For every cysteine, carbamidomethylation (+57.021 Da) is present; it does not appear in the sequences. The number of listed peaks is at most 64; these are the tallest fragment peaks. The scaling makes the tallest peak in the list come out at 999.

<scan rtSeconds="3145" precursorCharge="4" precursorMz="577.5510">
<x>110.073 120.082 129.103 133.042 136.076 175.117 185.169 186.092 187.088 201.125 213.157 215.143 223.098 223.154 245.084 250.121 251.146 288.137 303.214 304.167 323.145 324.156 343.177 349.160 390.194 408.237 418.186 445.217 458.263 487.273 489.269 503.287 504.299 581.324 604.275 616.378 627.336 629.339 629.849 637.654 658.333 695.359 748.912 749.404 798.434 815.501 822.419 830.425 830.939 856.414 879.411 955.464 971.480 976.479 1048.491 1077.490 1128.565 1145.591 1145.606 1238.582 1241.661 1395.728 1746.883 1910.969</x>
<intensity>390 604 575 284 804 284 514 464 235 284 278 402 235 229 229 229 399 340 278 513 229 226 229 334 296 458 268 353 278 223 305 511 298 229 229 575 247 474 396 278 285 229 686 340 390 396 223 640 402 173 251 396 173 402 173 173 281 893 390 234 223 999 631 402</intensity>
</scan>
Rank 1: IVANYSYTHLSAGDLLREER
P(correct): 0.99
Other candidates: none in contention
Formula: C101H159N29O33
Precursor error: +4.1 ppm
Bond coverage: 10 of 19
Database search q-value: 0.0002
Measured neutral mass: 2306.175 Da
Order taken from the database: I1-V2, A3-N4, Y7-T8, S11-D14, L15-E18
Assigned peaks:
110.073	immonium H
136.076	immonium Y
175.117	y1
213.157	b2
304.167	y2
408.237	y6^2
629.849	y11^2
798.434	y6-17
830.425	y14^2
955.464	y16^2
1128.565	y10-17
1145.591	y10
1241.661	y11-17
1395.728	y12
1746.883	y15

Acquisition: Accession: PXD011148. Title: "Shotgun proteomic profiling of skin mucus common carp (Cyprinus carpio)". Material from Cyprinus carpio was analysed. Experimental condition: material: skin mucus; treatment: non-exposed control; group: non-exposed control. The digesting enzyme was trypsin. The data come from TripleTOF 5600.